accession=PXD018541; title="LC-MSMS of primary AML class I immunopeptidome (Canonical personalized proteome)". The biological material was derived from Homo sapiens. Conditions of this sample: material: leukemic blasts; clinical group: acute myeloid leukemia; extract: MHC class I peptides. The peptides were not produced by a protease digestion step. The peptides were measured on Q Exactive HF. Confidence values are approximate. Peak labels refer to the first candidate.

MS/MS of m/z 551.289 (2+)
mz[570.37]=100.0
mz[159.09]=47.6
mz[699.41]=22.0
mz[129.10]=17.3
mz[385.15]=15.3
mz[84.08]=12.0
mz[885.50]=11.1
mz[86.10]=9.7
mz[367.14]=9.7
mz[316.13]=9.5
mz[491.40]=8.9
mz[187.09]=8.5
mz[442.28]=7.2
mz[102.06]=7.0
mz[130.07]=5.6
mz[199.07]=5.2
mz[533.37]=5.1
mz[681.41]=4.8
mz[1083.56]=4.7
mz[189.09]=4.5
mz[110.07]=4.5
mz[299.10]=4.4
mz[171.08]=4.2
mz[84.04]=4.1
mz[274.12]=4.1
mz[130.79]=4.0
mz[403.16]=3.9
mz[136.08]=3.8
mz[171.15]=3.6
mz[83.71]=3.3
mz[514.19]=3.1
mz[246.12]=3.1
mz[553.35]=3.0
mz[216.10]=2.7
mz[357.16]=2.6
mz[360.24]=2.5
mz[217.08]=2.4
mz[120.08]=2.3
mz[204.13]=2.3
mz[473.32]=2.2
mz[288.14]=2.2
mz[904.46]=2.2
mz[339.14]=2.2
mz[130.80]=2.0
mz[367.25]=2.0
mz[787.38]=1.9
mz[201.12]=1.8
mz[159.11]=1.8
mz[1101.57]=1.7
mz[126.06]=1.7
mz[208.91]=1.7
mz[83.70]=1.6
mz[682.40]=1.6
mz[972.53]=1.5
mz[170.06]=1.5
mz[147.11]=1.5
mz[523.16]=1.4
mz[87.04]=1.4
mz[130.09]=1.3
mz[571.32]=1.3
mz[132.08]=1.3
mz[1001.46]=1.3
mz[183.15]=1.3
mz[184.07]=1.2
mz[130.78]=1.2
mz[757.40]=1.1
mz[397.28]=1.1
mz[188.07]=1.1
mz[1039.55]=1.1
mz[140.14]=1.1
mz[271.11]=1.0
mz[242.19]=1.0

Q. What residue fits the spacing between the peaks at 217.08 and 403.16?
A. The gap amounts to 186.08; the matching residue is tryptophan (W) at residue mass 186.08.

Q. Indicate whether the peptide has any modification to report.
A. No, nothing to report.

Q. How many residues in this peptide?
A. Number of residues: 9.

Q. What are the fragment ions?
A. y1 +K at 147.11, y2 +G at 204.13, y3 +R at 360.24, y4 +L at 473.32, y5 +P at 570.37, y6 +E at 699.41, y7 +W at 885.50, y8 +S at 972.53, b2 +ES at 217.08, b3 +W at 403.16, y1-H2O at 129.10, y1-NH3 at 130.09, y5-NH3 at 553.35, y6-H2O at 681.41, b2-H2O at 199.07, b3-H2O at 385.15, b4-H2O at 514.19, a1 at 102.06, a2 at 189.09, parent at 1101.57, internal-SW-CO at 246.12, internal-SW at 274.12, internal-WE-CO at 288.14, internal-WE at 316.13, internal-PLR at 367.25, imm. E-H2O at 84.04, imm. K-NH3 at 84.08, imm. L/I at 86.10, imm. W at 159.09

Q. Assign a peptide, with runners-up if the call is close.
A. ESWEPLRGK - 0.99

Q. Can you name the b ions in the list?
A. b2 and b3.

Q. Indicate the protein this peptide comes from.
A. pre-rRNA 2'-O-ribose RNA methyltransferase FTSJ3 (FTSJ3, Q8IY81), residues 628 to 636.